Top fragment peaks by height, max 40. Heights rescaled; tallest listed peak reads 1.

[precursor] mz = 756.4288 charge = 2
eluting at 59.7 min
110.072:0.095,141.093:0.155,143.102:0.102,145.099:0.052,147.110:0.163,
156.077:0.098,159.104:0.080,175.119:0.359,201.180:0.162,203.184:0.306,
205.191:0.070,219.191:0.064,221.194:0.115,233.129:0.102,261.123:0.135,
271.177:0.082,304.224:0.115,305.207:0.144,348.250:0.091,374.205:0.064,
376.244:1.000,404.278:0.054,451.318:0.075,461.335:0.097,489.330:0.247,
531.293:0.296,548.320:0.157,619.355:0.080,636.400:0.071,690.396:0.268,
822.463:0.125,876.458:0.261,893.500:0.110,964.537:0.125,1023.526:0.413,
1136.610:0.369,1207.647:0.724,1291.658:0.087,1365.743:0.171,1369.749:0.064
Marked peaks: 175.119 is y1 +R | 548.320 is y4 +PYL | 619.355 is y5 +A | 690.396 is y6 +A | 876.458 is y8 +GE | 1023.526 is y9 +F | 1136.610 is y10 +I | 376.244 is b1 +[+304.2054]-A | 489.330 is b2 +I | 636.400 is b3 +F | 822.463 is b5 +GE | 893.500 is b6 +A | 964.537 is b7 +A | 271.177 is y2-17 | 531.293 is y4-17 | 348.250 is a1 | 461.335 is a2 | 233.129 is int. PY-28 | 261.123 is int. PY | 374.205 is int. PYL
Proposed peptide: [+304.2054]-AIFGEAAPYLR - 0.99
Mods: an iTRAQ 8-plex tag on the N-terminus
Calculated mass: 1510.8451 Da
Mass error: -1.3 ppm
Matched intensity: 61%
Neutral mass: 1510.843 Da
Termini: one end was not made by the enzyme
Order taken from the database: G4-E5, P8-L10

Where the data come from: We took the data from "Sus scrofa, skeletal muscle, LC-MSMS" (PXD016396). Organism(s): Sus scrofa domesticus. Recorded for this sample: run type: fraction series; strain: Duroc x Landrace x Large White crossbred; material: longissimus dorsi skeletal muscle; multiplexed diets: control (1.31% lysine), lysine deficiency (0.83% lysine), lysine rescue, pooled reference; fraction: 8. The digestion used trypsin. MS2 spectra: HCD, acquired on Orbitrap Fusion.